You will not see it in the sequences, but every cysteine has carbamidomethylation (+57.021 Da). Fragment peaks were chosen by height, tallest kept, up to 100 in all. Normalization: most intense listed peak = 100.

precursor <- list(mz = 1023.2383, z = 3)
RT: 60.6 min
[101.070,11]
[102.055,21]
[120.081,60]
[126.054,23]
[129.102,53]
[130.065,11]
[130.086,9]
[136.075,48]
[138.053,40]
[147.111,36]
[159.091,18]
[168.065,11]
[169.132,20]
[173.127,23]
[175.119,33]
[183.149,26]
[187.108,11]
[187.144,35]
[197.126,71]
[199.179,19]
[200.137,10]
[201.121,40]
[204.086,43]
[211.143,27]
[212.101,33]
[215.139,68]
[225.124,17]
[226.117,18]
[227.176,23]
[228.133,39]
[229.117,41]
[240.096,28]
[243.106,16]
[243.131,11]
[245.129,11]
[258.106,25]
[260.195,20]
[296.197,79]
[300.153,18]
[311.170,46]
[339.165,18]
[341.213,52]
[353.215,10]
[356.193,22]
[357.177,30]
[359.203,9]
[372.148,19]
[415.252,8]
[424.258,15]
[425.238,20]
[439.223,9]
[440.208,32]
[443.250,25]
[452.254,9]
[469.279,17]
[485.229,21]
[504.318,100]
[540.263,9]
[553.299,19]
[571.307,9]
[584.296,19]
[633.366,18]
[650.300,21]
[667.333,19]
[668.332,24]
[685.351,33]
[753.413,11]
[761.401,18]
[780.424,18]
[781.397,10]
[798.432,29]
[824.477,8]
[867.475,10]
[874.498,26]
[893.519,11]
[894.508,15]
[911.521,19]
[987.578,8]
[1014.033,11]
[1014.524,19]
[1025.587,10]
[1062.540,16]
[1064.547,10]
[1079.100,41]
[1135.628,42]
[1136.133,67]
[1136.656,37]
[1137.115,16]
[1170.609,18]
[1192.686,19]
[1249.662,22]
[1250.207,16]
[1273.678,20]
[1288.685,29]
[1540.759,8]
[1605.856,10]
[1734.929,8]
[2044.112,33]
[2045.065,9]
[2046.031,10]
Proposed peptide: LTVEQNIIIPNVETSKTEALLQEPFLK
How sure: high
Modifications: none | Elemental formula: C139H231N33O44 | Monoisotopic mass: 3066.6853 Da | Error: +2.5 ppm | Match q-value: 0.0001 | Precursor neutral mass: 3066.693 Da | Order not fixed by the main ion series: L1-T2, V3-E4, P10-V12, E13-A19, L21-Q22, P24-F25
Identified fragments: 147.111 y1 | 260.195 y2 | 504.318 y4 | 633.366 y5 | 874.498 y7 | 987.578 y8 | 867.475 y15^2 | 2044.112 y18 | 1079.100 y19^2 | 1135.628 y20^2 | 215.139 b2 | 443.250 b4 | 571.307 b5 | 685.351 b6 | 798.432 b7 | 911.521 b8 | 129.102 y1-H2O | 130.086 y1-NH3 | 1014.033 y18-NH3^2 | 197.126 b2-H2O | 296.197 b3-H2O | 425.238 b4-H2O | 553.299 b5-H2O | 667.333 b6-H2O | 668.332 b6-NH3 | 780.424 b7-H2O | 781.397 b7-NH3 | 893.519 b8-H2O | 894.508 b8-NH3 | 1273.678 b23-H2O^2 | 187.144 a2 | 415.252 a4 | 311.170 internal-PNV | 339.165 internal-VEQ-H2O | 356.193 internal-QNI | 357.177 internal-VEQ | 424.258 internal-IPNV | 469.279 internal-QNII | 101.070 immonium Q | 102.055 immonium E | 120.081 immonium F | 1136.133 y20^2 iso1

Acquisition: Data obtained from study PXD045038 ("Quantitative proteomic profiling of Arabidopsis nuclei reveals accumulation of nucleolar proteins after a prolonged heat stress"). Origin (species): Arabidopsis thaliana. Sample conditions: strain: Col-0; material: seedling nuclei; time: 15-day-old seedlings; medium: MS medium with 1% sucrose; extract: nuclear protein extract. Digestion of the proteins employed trypsin. Data acquired on Q Exactive Plus.